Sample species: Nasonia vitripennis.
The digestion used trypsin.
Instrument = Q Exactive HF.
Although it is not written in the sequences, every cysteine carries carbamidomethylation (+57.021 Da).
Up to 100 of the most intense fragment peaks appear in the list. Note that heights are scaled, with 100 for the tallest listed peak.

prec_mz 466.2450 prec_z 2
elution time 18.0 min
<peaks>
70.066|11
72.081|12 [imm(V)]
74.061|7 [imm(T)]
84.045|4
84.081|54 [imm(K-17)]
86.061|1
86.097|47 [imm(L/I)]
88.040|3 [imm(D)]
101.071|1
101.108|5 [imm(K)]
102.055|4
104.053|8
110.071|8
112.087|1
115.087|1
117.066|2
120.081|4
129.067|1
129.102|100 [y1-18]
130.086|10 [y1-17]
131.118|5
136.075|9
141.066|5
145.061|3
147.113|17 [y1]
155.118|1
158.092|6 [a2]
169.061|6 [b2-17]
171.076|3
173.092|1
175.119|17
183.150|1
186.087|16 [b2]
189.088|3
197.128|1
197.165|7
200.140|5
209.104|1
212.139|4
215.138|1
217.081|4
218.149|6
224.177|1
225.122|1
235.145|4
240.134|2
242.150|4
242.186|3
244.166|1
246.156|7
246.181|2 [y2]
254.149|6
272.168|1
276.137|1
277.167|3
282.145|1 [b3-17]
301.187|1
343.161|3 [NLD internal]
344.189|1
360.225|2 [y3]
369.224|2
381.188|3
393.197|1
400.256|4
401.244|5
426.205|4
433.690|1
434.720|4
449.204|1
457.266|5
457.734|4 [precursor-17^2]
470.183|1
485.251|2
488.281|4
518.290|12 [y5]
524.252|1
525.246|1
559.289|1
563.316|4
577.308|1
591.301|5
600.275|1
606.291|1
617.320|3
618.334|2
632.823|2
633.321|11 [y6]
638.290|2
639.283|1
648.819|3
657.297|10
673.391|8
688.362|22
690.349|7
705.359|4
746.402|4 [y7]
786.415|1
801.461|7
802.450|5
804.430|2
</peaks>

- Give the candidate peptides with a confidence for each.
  {"ANLDGTNVK": "99%"}

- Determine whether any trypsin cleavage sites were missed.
  Zero.

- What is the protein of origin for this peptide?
  Sortilin-related receptor (A0A7M7IY94), residues 930 to 938; number of other genes with the same peptide: 2.